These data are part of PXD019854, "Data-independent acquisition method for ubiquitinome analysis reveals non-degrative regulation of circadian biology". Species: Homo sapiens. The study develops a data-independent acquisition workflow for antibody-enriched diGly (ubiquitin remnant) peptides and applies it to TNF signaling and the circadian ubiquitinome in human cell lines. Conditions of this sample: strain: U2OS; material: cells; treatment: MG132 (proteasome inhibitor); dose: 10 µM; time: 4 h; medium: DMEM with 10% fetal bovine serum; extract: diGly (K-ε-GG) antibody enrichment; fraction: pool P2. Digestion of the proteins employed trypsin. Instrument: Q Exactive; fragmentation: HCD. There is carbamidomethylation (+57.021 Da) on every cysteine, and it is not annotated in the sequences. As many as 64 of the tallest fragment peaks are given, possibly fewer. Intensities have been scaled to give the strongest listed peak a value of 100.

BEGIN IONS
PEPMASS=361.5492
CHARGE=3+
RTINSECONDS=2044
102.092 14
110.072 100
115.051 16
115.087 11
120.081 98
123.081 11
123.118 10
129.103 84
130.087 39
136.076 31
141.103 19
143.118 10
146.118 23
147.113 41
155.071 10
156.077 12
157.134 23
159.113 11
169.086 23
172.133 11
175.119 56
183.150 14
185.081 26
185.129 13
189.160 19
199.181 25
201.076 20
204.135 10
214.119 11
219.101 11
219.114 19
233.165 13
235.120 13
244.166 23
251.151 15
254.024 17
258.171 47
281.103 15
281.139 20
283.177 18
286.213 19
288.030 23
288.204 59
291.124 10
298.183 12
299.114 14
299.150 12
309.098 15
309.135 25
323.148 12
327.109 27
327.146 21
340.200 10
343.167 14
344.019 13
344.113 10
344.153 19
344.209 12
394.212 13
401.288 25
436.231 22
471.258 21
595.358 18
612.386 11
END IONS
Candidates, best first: {"LK[GG]DPNIIR": 0.98}
Theoretical neutral mass: 1081.6244 Da | Precursor mass error: +1.3 ppm | Backbone bonds with an ion: 5 of 7 | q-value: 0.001 | Organism: Homo sapiens | Residues whose order the peaks leave open: L1-D3
Matched peaks:
y1+: 175.119
y4++: 258.171
y2+: 288.204
y5-NH3++: 298.183
y3+: 401.288
b3+: 471.258
y5-NH3+: 595.358
y5+: 612.386